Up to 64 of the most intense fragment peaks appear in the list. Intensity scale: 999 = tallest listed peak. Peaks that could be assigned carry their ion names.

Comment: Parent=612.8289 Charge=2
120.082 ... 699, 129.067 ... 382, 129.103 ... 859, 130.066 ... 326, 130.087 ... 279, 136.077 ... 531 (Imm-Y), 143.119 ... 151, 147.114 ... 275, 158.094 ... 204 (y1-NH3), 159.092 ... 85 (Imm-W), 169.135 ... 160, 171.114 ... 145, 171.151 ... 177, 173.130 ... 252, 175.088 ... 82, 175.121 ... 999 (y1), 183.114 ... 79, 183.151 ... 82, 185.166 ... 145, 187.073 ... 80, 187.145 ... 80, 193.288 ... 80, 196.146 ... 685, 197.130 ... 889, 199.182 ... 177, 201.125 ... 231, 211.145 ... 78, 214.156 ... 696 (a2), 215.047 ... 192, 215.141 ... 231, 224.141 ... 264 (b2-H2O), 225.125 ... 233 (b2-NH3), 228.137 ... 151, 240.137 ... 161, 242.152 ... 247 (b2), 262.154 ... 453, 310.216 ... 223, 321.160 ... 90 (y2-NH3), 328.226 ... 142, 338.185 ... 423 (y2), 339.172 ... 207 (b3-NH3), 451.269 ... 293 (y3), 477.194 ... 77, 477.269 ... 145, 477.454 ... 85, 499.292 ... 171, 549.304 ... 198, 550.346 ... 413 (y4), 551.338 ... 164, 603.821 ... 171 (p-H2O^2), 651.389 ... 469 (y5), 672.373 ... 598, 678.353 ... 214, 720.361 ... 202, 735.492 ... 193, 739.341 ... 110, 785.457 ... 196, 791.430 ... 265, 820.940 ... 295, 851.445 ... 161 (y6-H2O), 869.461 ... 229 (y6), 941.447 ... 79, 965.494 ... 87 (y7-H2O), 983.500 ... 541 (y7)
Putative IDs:
1. QINW[Dioxidation]TVLYR - 90%
Precursor mass error: +10.9 ppm
Matched intensity: 37%
Bonds covered: 7 of 8
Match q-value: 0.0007
From protein: Large ribosomal subunit protein eL24 (RPL24, P83731)
Position in protein: 48-56
Species: Homo sapiens
Residues the ladder does not order: Q1-I2

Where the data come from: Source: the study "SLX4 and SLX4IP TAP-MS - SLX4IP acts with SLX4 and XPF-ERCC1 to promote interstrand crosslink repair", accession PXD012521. Source species: Homo sapiens. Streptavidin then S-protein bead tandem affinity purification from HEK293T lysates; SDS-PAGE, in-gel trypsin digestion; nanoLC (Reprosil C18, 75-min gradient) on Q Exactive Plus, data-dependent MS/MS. Conditions of this sample: strain: HEK293T; material: cells; genotype: stable expression of C-terminal SFB-tagged SLX4IP; treatment: untreated; extract: tandem affinity purification (streptavidin and S-protein beads). Proteolysis was carried out with trypsin. Peptide fragmentation: HCD.